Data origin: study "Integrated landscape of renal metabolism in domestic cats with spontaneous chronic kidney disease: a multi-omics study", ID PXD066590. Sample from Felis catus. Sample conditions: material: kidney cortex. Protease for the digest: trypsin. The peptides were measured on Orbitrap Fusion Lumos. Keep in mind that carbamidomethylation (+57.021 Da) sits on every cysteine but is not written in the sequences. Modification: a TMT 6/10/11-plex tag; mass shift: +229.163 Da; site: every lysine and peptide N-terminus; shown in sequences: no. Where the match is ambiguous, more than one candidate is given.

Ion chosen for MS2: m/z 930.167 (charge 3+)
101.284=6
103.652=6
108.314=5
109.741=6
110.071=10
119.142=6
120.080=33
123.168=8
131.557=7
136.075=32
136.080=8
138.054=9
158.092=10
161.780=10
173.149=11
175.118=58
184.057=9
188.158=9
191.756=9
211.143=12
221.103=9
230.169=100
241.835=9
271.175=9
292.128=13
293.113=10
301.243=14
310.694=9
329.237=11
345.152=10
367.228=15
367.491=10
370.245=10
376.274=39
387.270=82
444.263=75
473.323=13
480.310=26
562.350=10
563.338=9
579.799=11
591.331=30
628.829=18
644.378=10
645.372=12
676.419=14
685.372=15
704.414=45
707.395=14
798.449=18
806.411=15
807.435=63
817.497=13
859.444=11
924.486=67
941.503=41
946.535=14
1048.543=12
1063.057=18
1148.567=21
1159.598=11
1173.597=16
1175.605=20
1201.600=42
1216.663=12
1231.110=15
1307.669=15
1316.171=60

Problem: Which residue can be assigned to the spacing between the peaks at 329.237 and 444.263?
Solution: Spacing 115.026 -> aspartate (D), residue mass 115.027.

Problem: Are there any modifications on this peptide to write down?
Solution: None to report.

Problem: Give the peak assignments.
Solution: 230.169 is whole tag, 387.270 is y3, 444.263 is b2, 924.486 is b12^2, 807.435 is y11^2, 175.118 is y1, 704.414 is b4, 1201.600 is b16^2, 941.503 is y7, 120.080 is imm(F), 136.075 is imm(Y), 591.331 is b3, 1175.605 is b8, 1307.669 is b18^2, 301.243 is a1, 707.395 is y9^2, 946.535 is b6, 676.419 is a4, 817.497 is b5, 329.237 is b1, 370.245 is y3-NH3, 158.092 is y1-NH3, 271.175 is y2-NH3, 563.338 is a3

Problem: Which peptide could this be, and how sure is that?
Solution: VDFLIENDAEKDYLYDVLR
Posterior probability: 99%

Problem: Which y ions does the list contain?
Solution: y1, y3, y7, y9 and y11.

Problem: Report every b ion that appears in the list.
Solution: b1, b2, b3, b4, b5, b6, b8, b12, b16 and b18.

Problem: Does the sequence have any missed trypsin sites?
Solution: The peptide has 1, after K11.

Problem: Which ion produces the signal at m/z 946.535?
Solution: The peak at m/z 946.535 is b6: the first 6 residues (VDFLIE), charge 1+.